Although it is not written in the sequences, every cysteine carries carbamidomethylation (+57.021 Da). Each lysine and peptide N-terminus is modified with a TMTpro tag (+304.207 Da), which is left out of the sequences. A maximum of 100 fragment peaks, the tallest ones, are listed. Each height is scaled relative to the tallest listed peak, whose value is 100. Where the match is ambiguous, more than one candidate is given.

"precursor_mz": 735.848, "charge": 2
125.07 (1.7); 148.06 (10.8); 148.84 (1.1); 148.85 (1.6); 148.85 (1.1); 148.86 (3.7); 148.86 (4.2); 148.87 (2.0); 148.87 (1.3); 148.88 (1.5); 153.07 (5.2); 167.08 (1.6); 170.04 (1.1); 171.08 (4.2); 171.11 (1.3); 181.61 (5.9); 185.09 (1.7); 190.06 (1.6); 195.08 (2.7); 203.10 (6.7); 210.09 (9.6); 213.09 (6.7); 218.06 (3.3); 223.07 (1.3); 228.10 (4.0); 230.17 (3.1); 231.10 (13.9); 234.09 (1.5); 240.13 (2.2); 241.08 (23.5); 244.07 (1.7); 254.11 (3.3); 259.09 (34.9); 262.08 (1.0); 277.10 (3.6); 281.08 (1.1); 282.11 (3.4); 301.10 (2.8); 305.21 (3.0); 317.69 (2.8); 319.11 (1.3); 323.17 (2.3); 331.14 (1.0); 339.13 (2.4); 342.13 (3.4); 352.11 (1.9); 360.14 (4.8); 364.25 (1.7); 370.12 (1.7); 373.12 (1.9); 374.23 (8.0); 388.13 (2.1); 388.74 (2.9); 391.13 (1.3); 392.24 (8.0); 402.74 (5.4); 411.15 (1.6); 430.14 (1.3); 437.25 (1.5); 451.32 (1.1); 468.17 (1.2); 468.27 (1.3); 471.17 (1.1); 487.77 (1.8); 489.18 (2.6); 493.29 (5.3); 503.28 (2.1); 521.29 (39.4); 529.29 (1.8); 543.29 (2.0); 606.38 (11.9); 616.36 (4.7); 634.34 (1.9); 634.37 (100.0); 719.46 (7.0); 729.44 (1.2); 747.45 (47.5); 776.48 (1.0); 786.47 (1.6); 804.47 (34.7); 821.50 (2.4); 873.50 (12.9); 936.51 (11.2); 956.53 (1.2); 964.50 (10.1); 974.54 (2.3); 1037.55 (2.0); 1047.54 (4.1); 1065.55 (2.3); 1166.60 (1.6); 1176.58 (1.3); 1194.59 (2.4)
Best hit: SELLGCTEEE, probability 99%
Mods: only the fixed ones
Chemical formula: C54[13C]7H100N12[15N]2O25S
Matched intensity: 73%
Bond coverage: 9 of 9
From protein: EGF-like repeat and discoidin I-like domain-containing protein 3 (EDIL3, O43854)
Residues: 471-480
Organism: Homo sapiens
Measured neutral mass: 1469.681 Da
Peak assignments: 634.37 (b3); 747.45 (b4); 521.29 (b2); 259.09 (y2-H2O); 804.47 (b5); 231.10 (internal TE); 606.38 (a3); 936.51 (a6); 148.06 (y1); 964.50 (b6); 392.24 (b1); 719.46 (a4); 213.09 (internal TE-H2O); 203.10 (internal TE-CO); 493.29 (a2); 360.14 (internal TEE); 616.36 (b3-H2O); 1047.54 (b7-H2O); 277.10 (y2); 342.13 (internal TEE-H2O); 218.06 (internal GC); 305.21 (cleaved tag); 301.10 (internal GCT-H2O); 489.18 (y4-H2O); 1194.59 (b8); 1065.55 (b7); 503.28 (b2-H2O); 388.13 (y3-H2O); 1037.55 (a7); 373.12 (internal CTE-H2O); 364.25 (a1); 244.07 (internal CT-H2O); 786.47 (b5-H2O); 190.06 (internal GC-CO); 1166.60 (a8); 234.09 (internal CT-CO); 391.13 (internal CTE); 171.11 (internal LG); 1176.58 (b8-H2O); 319.11 (internal GCT); 729.44 (b4-H2O); 776.48 (a5); 262.08 (internal CT); 331.14 (internal LGC)

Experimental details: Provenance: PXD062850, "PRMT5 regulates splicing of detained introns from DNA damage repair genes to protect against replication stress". Species of origin: Homo sapiens. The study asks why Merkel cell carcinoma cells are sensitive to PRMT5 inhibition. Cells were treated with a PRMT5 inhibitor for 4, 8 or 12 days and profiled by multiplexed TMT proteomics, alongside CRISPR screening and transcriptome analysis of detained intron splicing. Experimental condition: material: Merkel cell carcinoma cells. Proteins were cut into peptides with trypsin. Instrument and fragmentation method: Orbitrap Eclipse, HCD.